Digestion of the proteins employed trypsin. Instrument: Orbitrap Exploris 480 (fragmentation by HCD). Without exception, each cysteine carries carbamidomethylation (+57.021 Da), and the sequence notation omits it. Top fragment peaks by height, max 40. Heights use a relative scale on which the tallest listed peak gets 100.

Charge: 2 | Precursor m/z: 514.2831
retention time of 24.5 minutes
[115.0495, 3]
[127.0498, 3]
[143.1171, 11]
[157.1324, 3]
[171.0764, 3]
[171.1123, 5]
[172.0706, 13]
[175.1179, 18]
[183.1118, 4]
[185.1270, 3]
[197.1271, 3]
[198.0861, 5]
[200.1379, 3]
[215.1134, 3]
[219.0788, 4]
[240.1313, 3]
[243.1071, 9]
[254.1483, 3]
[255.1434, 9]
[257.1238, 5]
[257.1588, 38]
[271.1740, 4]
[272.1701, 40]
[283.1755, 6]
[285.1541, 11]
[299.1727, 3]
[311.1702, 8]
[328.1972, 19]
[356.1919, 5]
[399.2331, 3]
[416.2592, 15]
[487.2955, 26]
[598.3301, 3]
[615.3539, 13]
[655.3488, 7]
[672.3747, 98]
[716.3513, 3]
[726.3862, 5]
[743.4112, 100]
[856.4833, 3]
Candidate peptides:
1. GGGLAGQAGAIR: very strong
Elemental formula: C42H74N16O14 | Theoretical neutral mass: 1026.5570 Da | Precursor error: -5.2 ppm | Share of listed intensity explained: 78% | Backbone bonds with an ion: 8 of 11 | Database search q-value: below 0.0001 | Order not shown by the fragments: G9-I11
Peak assignments:
115.05  b2
143.12  internal GL-CO
157.13  internal LA-CO
171.11  internal GL
172.07  b3
175.12  y1
185.13  internal LA
257.12  internal AGQ
257.16  a4
271.17  y2-NH3
285.15  b4
328.20  a5
356.19  b5
399.23  y4-NH3
416.26  y4
487.30  y5
598.33  y6-NH3
615.35  y6
655.35  y7-NH3
672.37  y7
726.39  y8-NH3
743.41  y8